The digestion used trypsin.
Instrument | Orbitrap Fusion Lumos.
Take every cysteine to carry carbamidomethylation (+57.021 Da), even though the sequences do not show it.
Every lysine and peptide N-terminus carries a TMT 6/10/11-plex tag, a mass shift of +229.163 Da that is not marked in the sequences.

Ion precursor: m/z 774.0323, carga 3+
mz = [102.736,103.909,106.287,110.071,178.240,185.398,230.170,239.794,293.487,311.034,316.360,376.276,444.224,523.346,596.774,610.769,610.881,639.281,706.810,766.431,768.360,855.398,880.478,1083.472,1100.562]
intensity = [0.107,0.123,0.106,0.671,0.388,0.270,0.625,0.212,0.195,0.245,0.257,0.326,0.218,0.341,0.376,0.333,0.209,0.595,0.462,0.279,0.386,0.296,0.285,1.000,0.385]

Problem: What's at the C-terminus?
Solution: K (lysine).

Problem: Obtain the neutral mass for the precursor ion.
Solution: (m/z − 1.00728) × 3 = 2319.075 Da.

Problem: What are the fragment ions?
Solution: 376.28 y1 +K, 523.35 y2 +F, 766.43 y4 +NE, 880.48 y5 +N, 1100.56 y7 +GY, 855.40 b6, 1083.47 b9 +GGN, 610.77 b10++ +H, 639.28 b11++ +G, 768.36 prec-NH3+++, 110.07 imm H, 230.17 tag ion

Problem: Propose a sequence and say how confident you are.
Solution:
1. AYSSCGGGNHGYNNEFK | almost certain, 99%

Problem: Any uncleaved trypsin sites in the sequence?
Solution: No missed sites.

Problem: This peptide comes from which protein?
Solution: Ectonucleotide pyrophosphatase/phosphodiesterase family member 3 (ENPP3, A0ABI7XG65), residues 473 to 489.

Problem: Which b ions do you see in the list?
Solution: b6, b9, b10 and b11.